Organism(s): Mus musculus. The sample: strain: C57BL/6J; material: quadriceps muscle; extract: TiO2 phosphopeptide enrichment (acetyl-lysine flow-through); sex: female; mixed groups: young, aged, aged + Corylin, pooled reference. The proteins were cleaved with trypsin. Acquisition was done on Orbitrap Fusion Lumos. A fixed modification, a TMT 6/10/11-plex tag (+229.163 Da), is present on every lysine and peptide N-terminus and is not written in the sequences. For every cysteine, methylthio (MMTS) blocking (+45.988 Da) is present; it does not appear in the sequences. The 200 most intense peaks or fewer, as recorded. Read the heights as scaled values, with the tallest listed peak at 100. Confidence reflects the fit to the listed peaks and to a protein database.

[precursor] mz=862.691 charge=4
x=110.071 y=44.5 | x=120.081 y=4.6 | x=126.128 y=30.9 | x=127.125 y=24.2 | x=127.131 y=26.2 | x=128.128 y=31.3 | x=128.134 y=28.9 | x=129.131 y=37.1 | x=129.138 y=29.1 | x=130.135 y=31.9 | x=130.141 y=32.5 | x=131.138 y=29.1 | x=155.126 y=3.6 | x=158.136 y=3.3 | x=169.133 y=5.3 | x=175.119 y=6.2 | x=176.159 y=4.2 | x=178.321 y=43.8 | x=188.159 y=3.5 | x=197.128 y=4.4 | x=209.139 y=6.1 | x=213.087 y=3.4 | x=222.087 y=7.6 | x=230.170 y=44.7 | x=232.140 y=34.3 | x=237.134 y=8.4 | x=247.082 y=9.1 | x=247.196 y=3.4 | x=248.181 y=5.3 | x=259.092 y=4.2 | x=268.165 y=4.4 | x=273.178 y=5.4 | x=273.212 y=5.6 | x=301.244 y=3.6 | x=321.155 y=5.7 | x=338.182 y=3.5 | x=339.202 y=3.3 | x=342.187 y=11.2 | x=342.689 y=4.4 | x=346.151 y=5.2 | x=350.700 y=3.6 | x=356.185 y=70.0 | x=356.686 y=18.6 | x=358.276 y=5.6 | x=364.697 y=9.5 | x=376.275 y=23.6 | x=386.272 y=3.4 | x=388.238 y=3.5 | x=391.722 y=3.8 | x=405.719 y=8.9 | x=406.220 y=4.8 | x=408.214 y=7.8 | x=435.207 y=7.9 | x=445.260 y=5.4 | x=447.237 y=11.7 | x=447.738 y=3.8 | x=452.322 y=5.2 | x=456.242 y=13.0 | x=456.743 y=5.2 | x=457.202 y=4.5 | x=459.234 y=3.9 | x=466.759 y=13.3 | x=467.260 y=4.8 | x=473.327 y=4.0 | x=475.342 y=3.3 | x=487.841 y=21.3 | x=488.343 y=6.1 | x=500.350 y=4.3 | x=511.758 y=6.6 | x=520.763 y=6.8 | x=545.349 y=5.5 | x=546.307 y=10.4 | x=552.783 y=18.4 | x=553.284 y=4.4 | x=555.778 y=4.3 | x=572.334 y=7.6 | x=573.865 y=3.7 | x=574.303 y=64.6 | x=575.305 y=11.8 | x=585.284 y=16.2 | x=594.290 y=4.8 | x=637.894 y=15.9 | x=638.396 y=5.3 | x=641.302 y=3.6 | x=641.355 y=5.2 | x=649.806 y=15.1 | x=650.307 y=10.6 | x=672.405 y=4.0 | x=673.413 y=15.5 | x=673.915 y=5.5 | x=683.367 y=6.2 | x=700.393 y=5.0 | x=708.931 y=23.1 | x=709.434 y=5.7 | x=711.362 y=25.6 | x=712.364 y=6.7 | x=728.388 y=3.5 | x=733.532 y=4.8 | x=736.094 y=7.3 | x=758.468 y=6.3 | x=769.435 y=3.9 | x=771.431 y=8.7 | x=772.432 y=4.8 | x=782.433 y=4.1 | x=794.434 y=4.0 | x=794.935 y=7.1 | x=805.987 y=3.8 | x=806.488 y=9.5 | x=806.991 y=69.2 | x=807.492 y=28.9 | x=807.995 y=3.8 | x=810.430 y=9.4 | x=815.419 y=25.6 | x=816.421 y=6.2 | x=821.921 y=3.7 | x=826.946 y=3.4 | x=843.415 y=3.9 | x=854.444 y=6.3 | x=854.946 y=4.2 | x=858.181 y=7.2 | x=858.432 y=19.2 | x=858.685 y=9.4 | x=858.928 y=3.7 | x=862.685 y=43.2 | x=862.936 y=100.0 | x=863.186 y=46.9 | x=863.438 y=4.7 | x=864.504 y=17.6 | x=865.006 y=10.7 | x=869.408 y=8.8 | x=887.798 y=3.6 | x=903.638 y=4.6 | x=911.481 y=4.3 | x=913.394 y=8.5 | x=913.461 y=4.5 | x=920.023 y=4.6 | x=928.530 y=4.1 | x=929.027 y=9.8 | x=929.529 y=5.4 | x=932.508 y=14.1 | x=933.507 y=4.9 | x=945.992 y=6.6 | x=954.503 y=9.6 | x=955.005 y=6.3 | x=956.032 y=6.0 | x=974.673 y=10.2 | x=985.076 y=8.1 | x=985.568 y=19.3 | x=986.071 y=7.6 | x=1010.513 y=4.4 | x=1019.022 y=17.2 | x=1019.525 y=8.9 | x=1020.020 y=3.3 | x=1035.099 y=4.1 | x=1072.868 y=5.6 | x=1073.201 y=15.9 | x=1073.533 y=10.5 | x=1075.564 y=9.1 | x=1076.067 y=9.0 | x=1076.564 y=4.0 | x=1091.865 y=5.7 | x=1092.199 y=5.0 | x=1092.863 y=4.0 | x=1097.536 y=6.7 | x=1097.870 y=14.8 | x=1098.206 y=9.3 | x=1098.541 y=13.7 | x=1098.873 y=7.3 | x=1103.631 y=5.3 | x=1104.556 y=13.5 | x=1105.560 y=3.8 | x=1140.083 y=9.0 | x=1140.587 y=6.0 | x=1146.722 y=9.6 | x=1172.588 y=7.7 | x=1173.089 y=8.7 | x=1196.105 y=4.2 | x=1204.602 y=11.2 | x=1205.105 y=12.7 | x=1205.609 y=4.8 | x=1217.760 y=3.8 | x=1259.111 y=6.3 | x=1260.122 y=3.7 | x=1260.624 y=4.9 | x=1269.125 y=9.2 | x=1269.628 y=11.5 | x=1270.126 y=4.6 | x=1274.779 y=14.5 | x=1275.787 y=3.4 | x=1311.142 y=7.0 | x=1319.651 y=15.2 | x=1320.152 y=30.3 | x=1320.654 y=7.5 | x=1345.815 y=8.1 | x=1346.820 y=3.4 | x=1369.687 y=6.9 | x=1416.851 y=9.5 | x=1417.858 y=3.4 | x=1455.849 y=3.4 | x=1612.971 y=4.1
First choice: ASGEHVTEEEIESLMKDGDKNNDGR
P(correct): 0.90
Modified residues: only the fixed ones | Bond coverage: 16 of 24 | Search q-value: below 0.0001 | From protein: Troponin C, skeletal muscle (Tnnc2, P20801) | Position in protein: 122-146
Assignments: 110.071 imm. H; 126.128 tag reporter; 127.125 tag reporter; 127.131 tag reporter; 128.128 tag reporter; 128.134 tag reporter; 129.131 tag reporter; 129.138 tag reporter; 130.135 tag reporter; 130.141 tag reporter; 131.138 tag reporter; 175.119 y1+; 209.139 int. HV-CO; 230.170 tag ion; 232.140 y2+; 237.134 int. HV; 259.092 int. EE; 273.212 a1+; 338.182 int. HVT; 356.185 b5++; 356.686 b5++ isotope; 388.238 b2+; 405.719 b6++; 406.220 b6++ isotope; 445.260 b3+; 447.237 b7-H2O++; 447.738 b7-H2O++ isotope; 456.242 b7++; 456.743 b7++ isotope; 466.759 y6++; 467.260 y6++ isotope; 511.758 b8-H2O++; 520.763 b8++; 546.307 a4+; 552.783 y8++; 553.284 y8++ isotope; 574.303 b4+; 575.305 b4+ isotope; 585.284 b9++; 649.806 b10++; 650.307 b10++ isotope; 683.367 a5+; 711.362 b5+; 712.364 b5+ isotope; 782.433 a6+; 810.430 b6+; 854.444 y11++; 854.946 y11++ isotope; 858.181 parent-H2O++++; 858.432 parent-NH3++++; 858.685 parent-NH3++++ isotope; 858.928 parent-NH3++++ 2nd isotope; 862.685 parent++++; 862.936 parent++++ isotope; 863.186 parent++++ 2nd isotope; 863.438 parent++++ 3rd isotope; 911.481 b7+; 932.508 y6+; 933.507 y6+ isotope; 945.992 y13-NH3++; 954.503 y13++; 955.005 y13++ isotope; 1010.513 y14-NH3++; 1019.022 y14++; 1019.525 y14++ isotope; 1020.020 y14++ 2nd isotope; 1072.868 b23+++; 1073.201 b23+++ isotope; 1073.533 b23+++ 2nd isotope; 1075.564 y15++; 1076.067 y15++ isotope; 1076.564 y15++ 2nd isotope; 1091.865 b24+++; 1092.199 b24+++ isotope; 1104.556 y8+; 1105.560 y8+ isotope; 1140.083 y16++; 1140.587 y16++ isotope; 1172.588 b17++; 1173.089 b17++ isotope; 1196.105 y17-NH3++; 1204.602 y17++; 1205.105 y17++ isotope; 1205.609 y17++ 2nd isotope; 1269.125 y18++; 1269.628 y18++ isotope; 1270.126 y18++ 2nd isotope; 1311.142 y19-NH3++; 1319.651 y19++; 1320.152 y19++ isotope; 1320.654 y19++ 2nd isotope